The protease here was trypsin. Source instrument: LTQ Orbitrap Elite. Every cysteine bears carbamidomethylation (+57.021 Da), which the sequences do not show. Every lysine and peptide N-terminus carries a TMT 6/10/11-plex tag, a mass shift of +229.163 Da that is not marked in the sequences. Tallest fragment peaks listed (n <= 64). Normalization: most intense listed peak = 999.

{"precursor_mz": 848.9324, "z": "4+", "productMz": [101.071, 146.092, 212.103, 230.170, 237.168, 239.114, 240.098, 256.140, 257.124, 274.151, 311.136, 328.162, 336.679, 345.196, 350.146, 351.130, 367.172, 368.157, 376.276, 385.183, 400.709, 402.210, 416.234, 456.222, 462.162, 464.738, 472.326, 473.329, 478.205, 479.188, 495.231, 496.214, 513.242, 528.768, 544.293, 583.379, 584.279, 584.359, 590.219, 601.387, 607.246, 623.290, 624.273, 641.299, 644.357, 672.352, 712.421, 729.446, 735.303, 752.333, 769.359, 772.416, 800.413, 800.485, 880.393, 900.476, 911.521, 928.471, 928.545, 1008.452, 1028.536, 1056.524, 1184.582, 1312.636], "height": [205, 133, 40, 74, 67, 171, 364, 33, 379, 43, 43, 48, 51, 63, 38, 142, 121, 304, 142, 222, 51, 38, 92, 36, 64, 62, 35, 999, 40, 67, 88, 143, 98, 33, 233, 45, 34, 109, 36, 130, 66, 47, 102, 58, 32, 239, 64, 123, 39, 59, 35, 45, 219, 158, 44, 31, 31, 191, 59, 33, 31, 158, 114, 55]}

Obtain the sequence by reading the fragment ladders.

Neutral mass 3391.700 Da (precursor m/z 848.9324, 4+).

Stepping through the y ions from the C-terminus, beginning from water plus a proton (19.018):
y1 376.276: +357.258 = K(+229.16)
y2 473.329: +97.053 = P
y3 601.387: +128.058 = Q
y4 729.446: +128.059 = Q
y5 800.485: +71.039 = A
y6 928.545: +128.060 = Q
The last y ion falls 2464.16 short of MH+, which corresponds to an open gap

b ions read from the N-terminal end; the starting point is a proton (1.007):
b1 345.196: +344.189 = D with the terminal +229.16
b2 416.234: +71.038 = A
b3 544.293: +128.059 = Q
b4 672.352: +128.059 = Q
b5 800.413: +128.061 = Q
b6 928.471: +128.058 = Q
b7 1056.524: +128.053 = Q
b8 1184.582: +128.058 = Q
b9 1312.636: +128.054 = Q

Joining the ladders at b 1312.636 and y 928.545: 1152.53 = an open gap

Together the steps give DAQQQQQQQ[1152.53 Da]QAQQPK, with each open stretch written as its mass.

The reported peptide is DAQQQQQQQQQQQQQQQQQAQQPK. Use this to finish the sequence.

The gap of 1152.53 is QQQQQQQQQ, calculated 1152.527.
The peptide's calculated mass is 3391.698 Da.

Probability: 99%
Fragment assignments: 101.071 Q immonium | 230.170 whole tag | 237.168 y2^2 | 257.124 int QQ | 328.162 int AQQ | 345.196 b1 | 376.276 y1 | 385.183 int QQQ | 416.234 b2 | 456.222 int AQQQ | 473.329 y2 | 513.242 int QQQQ | 544.293 b3 | 583.379 y3-18 | 584.359 y3-17 | 601.387 y3 | 644.357 a4 | 672.352 b4 | 712.421 y4-17 | 729.446 y4 | 772.416 a5 | 800.413 b5 | 800.485 y5 | 900.476 a6 | 911.521 y6-17 | 928.471 b6 | 928.545 y6 | 1028.536 a7 | 1056.524 b7 | 1184.582 b8 | 1312.636 b9